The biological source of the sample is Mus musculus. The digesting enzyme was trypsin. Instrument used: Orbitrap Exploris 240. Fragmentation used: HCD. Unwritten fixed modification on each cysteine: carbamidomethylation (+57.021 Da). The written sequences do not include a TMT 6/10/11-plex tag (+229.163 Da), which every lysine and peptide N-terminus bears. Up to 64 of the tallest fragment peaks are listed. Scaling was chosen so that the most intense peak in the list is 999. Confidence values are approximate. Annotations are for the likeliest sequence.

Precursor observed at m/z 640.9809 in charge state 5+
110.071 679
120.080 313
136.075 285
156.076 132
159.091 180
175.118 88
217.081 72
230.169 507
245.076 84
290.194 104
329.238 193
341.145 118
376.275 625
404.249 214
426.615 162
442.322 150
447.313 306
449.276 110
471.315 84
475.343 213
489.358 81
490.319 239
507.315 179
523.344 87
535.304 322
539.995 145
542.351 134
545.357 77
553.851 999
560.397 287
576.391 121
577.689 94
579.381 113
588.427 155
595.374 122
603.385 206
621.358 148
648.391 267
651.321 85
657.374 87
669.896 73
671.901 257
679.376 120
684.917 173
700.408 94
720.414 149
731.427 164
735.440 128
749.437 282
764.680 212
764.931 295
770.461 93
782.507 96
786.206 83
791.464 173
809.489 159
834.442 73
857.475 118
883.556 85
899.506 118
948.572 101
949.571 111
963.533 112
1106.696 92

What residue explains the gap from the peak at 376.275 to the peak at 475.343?
A residue mass of 99.068, that of valine (V), matches the observed gap of 99.068.

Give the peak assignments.
y1+ +K 376.275; y2+ +V 475.343; y3+ +L 588.427; y5+ +GH 782.507; y6+ +T 883.556; y10++ 679.376; b1+ +V 329.238; b2+ +L 442.322; b3+ +H 579.381; b3++ 290.194; b5++ +LD 404.249; b7+++ +LK 426.615; b10++ +PEN 809.489; b10+++ 539.995; b11+++ +I 577.689; internal PEN 341.145; immonium H 110.071; intact tag 230.169

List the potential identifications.
- VLHLDLKPENILCVNTTGHLVK: 0.99